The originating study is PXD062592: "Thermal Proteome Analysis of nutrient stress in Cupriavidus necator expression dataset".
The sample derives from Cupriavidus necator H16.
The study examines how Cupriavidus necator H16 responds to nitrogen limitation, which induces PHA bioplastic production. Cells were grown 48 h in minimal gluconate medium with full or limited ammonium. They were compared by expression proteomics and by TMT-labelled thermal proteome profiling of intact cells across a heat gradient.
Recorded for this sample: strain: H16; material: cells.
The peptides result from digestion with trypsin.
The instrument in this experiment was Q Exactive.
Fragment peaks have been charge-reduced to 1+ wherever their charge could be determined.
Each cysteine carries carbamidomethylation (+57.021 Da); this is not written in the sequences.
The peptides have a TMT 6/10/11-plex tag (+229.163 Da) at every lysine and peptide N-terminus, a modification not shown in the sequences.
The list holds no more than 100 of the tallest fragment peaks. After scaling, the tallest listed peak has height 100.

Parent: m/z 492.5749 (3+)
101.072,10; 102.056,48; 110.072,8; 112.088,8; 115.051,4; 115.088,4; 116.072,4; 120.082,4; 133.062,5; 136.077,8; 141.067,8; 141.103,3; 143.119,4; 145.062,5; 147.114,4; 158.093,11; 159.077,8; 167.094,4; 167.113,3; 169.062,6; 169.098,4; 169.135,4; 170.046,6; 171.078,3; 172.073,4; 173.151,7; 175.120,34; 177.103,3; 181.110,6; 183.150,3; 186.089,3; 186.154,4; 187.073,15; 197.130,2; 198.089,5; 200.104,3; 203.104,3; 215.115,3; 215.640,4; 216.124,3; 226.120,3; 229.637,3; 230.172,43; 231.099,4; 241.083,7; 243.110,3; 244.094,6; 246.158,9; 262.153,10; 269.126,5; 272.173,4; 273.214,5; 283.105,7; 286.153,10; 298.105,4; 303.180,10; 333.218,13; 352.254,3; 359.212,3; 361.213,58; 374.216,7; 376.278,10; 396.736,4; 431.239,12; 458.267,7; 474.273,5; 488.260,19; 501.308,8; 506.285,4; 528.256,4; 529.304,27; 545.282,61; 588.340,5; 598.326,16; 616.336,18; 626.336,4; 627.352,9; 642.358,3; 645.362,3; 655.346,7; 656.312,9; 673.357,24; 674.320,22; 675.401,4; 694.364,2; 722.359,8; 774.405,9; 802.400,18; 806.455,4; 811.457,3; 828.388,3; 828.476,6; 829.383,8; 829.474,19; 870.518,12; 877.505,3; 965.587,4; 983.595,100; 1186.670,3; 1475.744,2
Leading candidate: MPASGEEGGGAQR
P(correct): 99%
Precursor error: -0.6 ppm
Intensity explained: 61%
Bonds covered: 12 of 12
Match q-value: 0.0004
Source protein: Tol-Pal system protein TolB (tolB, Q0K7W5)
Residues: 341-353
Residues the ladder does not order: none
Peak assignments: imm. Q at 101.072; imm. E at 102.056; imm. R-17 at 112.088; internal-GG at 115.051; internal-AS-18 at 141.067; internal-PA-28 at 141.103; internal-SG at 145.062; y(1)-17 at 158.093; internal-AS at 159.077; internal-GE-18 at 169.062; internal-PA at 169.098; internal-GGG at 172.073; y(1) at 175.120; internal-GGA at 186.089; internal-GE at 187.073; internal-AQ at 200.104; y(4)(2+) at 216.124; cleaved tag at 230.172; internal-GGGA at 243.110; internal-EGG at 244.094; y(2)-17 at 286.153; y(2) at 303.180; a(1) at 333.218; b(1) at 361.213; y(3) at 374.216; y(4) at 431.239; b(2) at 458.267; y(5) at 488.260; a(3) at 501.308; y(6)-17 at 528.256; b(3) at 529.304; y(6) at 545.282; a(4) at 588.340; b(4)-18 at 598.326; b(4) at 616.336; a(5) at 645.362; b(5)-18 at 655.346; y(7)-18 at 656.312; b(5) at 673.357; y(7) at 674.320; a(6) at 774.405; b(6) at 802.400